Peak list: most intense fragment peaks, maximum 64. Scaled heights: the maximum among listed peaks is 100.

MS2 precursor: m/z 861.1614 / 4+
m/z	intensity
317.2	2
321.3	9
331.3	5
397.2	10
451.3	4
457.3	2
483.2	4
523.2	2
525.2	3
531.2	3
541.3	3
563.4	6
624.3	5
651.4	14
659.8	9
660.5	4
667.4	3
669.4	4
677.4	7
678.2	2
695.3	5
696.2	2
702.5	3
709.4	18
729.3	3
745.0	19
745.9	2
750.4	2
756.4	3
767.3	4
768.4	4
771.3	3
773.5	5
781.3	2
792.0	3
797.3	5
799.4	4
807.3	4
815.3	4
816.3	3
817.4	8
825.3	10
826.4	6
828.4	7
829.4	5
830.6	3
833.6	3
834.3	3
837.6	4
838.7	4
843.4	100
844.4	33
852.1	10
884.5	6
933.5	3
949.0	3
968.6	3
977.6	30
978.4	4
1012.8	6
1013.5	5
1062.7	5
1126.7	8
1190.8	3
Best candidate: [TMTpro]-GAGADGAEGAEGAVAGEGGAAASGAVSGGEDDDK[TMTpro]
Confidence: probable
Formula: C126[13C]14H223N37[15N]4O59
Calculated monoisotopic mass: 3440.6061 Da
Mass error: +3.0 ppm
Backbone bonds with an ion: 7 of 33
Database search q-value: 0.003
Taxon: Drosophila melanogaster
Observed mass: 3440.616 Da
Peak labels:
977.6  y19(2+)
745.0  b15(2+)
709.4  b14(2+)
659.8  b13(2+)
1126.7  y23(2+) or y8
884.5  y17(2+)
1062.7  y21(2+)
451.3  y1
949.0  y18(2+)
933.5  b8

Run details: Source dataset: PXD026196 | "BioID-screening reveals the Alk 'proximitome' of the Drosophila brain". Biological source: Drosophila melanogaster. Conditions of this sample: material: larval brain; extract: streptavidin pull-down of biotinylated proteins. The peptides come from proteins digested with trypsin. Precursors were fragmented using CID; instrument: Orbitrap Fusion Lumos. Fragments were measured at unit resolution, so match them within 0.5 m/z.